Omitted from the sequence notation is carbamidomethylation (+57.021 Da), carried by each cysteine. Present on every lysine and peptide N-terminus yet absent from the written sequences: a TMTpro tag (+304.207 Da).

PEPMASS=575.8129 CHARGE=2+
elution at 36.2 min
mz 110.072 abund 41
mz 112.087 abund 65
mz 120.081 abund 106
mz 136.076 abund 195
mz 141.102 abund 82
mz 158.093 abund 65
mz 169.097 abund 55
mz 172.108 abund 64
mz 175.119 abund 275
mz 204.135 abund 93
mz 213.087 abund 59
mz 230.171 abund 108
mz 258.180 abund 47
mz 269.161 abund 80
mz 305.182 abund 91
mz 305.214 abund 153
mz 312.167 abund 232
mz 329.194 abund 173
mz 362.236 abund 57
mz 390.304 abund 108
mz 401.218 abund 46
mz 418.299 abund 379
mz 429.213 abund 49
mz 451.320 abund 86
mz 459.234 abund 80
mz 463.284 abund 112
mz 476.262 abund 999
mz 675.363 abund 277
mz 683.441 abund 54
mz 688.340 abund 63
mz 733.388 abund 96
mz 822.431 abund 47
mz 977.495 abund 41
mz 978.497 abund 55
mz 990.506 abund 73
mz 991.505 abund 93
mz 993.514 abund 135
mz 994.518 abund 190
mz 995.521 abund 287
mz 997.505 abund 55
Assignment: GTPDFPGR
Probability correct: 0.99
Next best: none
Monoisotopic mass: 1149.6103 Da
Precursor mass error: +0.8 ppm
Explained intensity: 52%
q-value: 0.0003
Stretches of unproven order: P3-D4, P6-G7
Peak identities: {"476.262": "y4", "675.363": "b4", "175.119": "y1", "312.167": "y3-NH3", "329.194": "y3", "305.214": "cleaved tag", "463.284": "b2", "120.081": "imm F", "459.234": "y4-NH3", "112.087": "imm R-NH3", "158.093": "y1-NH3", "688.340": "y6", "213.087": "internal-PD", "362.236": "b1", "822.431": "b5"}

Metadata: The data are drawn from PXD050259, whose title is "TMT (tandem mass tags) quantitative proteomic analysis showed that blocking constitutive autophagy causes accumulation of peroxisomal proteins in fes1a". Organism: Arabidopsis thaliana. The sample: material: seedlings; medium: MS solid medium. The protease used was trypsin. Peptides were fragmented with HCD and the spectra were recorded on Q Exactive HF.